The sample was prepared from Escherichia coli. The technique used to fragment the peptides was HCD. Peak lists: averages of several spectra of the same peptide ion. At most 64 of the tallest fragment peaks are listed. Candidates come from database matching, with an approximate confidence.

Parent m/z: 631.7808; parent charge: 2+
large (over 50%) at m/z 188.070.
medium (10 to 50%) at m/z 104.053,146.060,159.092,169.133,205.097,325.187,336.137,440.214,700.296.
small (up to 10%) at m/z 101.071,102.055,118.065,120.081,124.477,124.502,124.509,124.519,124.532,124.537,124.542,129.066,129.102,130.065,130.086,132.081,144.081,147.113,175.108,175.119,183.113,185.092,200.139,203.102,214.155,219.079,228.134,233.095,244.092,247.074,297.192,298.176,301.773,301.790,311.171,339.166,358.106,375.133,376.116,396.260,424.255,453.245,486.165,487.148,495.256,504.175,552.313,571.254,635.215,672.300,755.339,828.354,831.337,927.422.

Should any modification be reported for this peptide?
None.

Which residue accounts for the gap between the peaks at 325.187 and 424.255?
Observed difference: 99.068. Matching residue: valine (V). Residue mass: 99.068.

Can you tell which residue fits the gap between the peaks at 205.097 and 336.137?
A gap of 131.040 fits methionine (M), residue mass 131.040.

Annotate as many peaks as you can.
y(1) 205.097 | y(2) 336.137 | b(2) 129.066 | b(3) 228.134 | b(4) 325.187 | b(5) 424.255 | b(6) 552.313 | b(9) 927.422 | a(2) 101.071 | a(3) 200.139 | a(4) 297.192 | a(5) 396.260 | int(DME-H2O) 358.106 | int(QDM) 375.133 | int(DME) 376.116 | int(PVQD) 440.214 | int(QDME) 504.175 | int(PVQDM) 571.254 | int(PVQDME) 700.296 | Imm-E 102.055 | Imm-M 104.053 | Imm-W 159.092

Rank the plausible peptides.
AGVPVQDMEMW (99%)